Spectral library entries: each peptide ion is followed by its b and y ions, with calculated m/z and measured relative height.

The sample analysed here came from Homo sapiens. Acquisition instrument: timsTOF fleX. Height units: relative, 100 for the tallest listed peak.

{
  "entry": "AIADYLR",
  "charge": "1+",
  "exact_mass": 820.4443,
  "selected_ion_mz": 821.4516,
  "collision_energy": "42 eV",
  "mzs": [288.2030, 371.1925, 451.2664, 534.2559, 566.2933, 647.3399],
  "intensities": [50, 38, 100, 44, 67, 8],
  "ion": ["y2", "b4", "y3", "b5", "y4", "b6"]
}

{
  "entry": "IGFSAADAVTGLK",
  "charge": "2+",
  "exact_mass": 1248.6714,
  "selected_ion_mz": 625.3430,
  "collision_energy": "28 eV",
  "mzs": [318.1812, 405.2133, 418.2660, 517.3344, 588.3715, 703.3985, 733.3515, 774.4356, 832.4199, 845.4727, 932.5048, 933.4677, 1079.5731, 1103.5731, 1136.5946],
  "intensities": [62, 23, 67, 70, 60, 57, 56, 100, 24, 46, 59, 64, 25, 24, 17],
  "ion": ["b3", "b4", "y4", "y5", "y6", "y7", "b8", "y8", "b9", "y9", "y10", "b10", "y11", "b12", "y12"]
}

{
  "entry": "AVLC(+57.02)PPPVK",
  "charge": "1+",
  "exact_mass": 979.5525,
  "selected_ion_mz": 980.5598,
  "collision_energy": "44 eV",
  "mzs": [343.2340, 440.2867, 537.3395, 697.3702, 834.4542],
  "intensities": [61, 47, 81, 91, 100],
  "ion": ["y3", "y4", "y5", "y6", "b8"]
}

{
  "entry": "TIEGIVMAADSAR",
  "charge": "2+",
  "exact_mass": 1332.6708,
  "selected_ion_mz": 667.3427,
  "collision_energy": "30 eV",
  "mzs": [333.1881, 344.1816, 401.2031, 448.2150, 514.2872, 519.2521, 590.2892, 613.3555, 721.3298, 744.3961, 815.4332, 820.3982, 933.4822, 990.5037, 1119.5463, 1232.6304],
  "intensities": [68, 27, 35, 74, 8, 61, 98, 38, 100, 8, 40, 96, 48, 17, 28, 7],
  "ion": ["y3", "b3", "b4", "y4", "b5", "y5", "y6", "b6", "y7", "b7", "b8", "y8", "y9", "y10", "y11", "y12"]
}

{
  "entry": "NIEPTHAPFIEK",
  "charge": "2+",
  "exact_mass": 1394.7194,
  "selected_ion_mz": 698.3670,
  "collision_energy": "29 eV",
  "mzs": [228.1343, 276.1554, 357.1768, 454.2296, 555.2773, 633.3607, 692.3362, 763.3734, 1007.4945, 1039.5571, 1120.5786, 1168.5997],
  "intensities": [67, 43, 54, 55, 62, 70, 73, 50, 39, 100, 43, 41],
  "ion": ["b2", "y2", "b3", "b4", "b5", "y5", "b6", "b7", "b9", "y9", "b10", "y10"]
}

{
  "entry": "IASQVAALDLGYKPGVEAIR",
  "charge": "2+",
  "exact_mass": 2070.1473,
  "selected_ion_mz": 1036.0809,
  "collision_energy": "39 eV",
  "mzs": [400.2191, 641.3617, 869.4727, 1202.6892, 1501.8373],
  "intensities": [100, 78, 41, 43, 18],
  "ion": ["b4", "b7", "b9", "y11", "y14"]
}

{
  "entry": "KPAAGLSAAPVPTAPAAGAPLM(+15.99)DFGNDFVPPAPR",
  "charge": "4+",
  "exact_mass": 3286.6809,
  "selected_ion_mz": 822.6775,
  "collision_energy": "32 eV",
  "mzs": [269.1608, 368.2292, 432.7505, 440.2616, 506.7642, 537.3143, 538.3348, 616.8535, 636.3828, 700.8984, 736.4170, 767.4410, 783.4512, 844.9087, 898.4781, 905.5147, 908.9380, 944.4565, 963.5622, 1012.5211, 1028.5015, 1036.5459, 1069.5425, 1163.0703, 1232.6997, 1376.1942],
  "intensities": [74, 73, 74, 42, 45, 100, 43, 67, 96, 30, 65, 27, 15, 53, 18, 65, 45, 43, 49, 24, 34, 58, 7, 62, 30, 50],
  "ion": ["y5^2+", "b4", "b10^2+", "y4", "y9^2+", "y5", "b6", "b14^2+", "y6", "b16^2+", "b17^2+", "b9", "y7", "y15^2+", "y8", "b21^2+", "y17^2+", "y18^2+", "b11", "y9", "y20^2+", "b23^2+", "y10", "y23^2+", "b14", "b29^2+"]
}

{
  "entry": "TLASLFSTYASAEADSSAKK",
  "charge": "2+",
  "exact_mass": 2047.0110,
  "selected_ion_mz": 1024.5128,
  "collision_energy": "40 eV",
  "mzs": [486.2922, 520.3090, 635.3359, 706.3730, 993.4847, 1064.5219, 1227.5852, 1675.8174],
  "intensities": [59, 89, 56, 87, 16, 67, 100, 33],
  "ion": ["b5", "y5", "y6", "y7", "y10", "y11", "y12", "y16"]
}

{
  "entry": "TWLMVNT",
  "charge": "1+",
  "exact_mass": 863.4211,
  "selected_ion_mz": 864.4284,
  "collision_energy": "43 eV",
  "mzs": [288.1343, 401.2183, 464.2173, 532.2588, 577.3014, 631.3272, 745.3702, 763.3807],
  "intensities": [62, 83, 60, 65, 100, 98, 62, 61],
  "ion": ["b2", "b3", "y4", "b4", "y5", "b5", "b6", "y6"]
}

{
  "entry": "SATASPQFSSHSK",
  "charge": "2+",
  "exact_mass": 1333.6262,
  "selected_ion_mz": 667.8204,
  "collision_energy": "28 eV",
  "mzs": [371.2037, 418.1932, 545.2678, 643.3046, 692.3362, 790.3730, 820.3948, 917.4476, 964.4371, 1004.4796, 1075.5167, 1101.4960],
  "intensities": [44, 50, 70, 100, 57, 66, 43, 86, 24, 47, 28, 13],
  "ion": ["y3", "b5", "y5", "b7", "y6", "b8", "y7", "y8", "b10", "y9", "y10", "b11"]
}